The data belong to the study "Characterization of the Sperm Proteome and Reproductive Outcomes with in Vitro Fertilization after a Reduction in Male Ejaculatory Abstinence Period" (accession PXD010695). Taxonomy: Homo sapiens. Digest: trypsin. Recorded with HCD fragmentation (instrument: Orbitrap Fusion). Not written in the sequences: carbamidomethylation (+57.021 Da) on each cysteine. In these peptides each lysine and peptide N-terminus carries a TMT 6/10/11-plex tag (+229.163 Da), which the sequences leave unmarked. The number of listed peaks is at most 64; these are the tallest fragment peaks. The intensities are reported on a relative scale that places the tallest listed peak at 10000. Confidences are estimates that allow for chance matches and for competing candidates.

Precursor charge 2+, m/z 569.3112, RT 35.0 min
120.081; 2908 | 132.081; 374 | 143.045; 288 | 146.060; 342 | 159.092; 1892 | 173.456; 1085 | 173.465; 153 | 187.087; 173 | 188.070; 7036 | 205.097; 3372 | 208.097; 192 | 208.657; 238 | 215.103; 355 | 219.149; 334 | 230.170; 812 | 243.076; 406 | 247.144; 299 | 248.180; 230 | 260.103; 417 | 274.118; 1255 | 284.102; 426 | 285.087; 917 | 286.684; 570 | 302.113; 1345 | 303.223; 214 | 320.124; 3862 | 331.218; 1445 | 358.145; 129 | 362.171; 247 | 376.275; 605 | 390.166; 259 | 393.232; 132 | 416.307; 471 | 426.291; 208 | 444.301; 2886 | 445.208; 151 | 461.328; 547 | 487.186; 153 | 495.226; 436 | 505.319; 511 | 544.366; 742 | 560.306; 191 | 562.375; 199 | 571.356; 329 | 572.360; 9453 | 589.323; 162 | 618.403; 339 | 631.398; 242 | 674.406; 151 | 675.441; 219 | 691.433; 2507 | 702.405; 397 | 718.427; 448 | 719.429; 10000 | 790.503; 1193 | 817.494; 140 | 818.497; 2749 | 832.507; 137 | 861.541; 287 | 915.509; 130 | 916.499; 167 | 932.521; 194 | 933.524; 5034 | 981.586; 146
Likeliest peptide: TIQFVDW (confidence 99%)
Calculated monoisotopic mass: 1136.6069 Da
Mass error: +0.8 ppm
Explained intensity: 73%
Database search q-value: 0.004
Measured neutral mass: 1136.608 Da
Termini: one end was not made by the enzyme
Residues the ladder does not order: none
Matched peaks:
| m/z | ion |
|---|---|
| 120.081 | immonium F |
| 159.092 | immonium W |
| 187.087 | y1-H2O |
| 205.097 | y1 |
| 215.103 | internal-VD |
| 219.149 | internal-FV-CO |
| 230.170 | tag ion |
| 247.144 | internal-FV |
| 302.113 | y2-H2O |
| 303.223 | a1 |
| 320.124 | y2 |
| 331.218 | b1 |
| 362.171 | internal-FVD |
| 416.307 | a2 |
| 426.291 | b2-H2O |
| 444.301 | b2 |
| 544.366 | a3 |
| 560.306 | p-H2O++ |
| 572.360 | b3 |
| 691.433 | a4 |
| 702.405 | b4-NH3 |
| 719.429 | b4 |
| 790.503 | a5 |
| 818.497 | b5 |
| 915.509 | b6-H2O |
| 916.499 | b6-NH3 |
| 933.524 | b6 |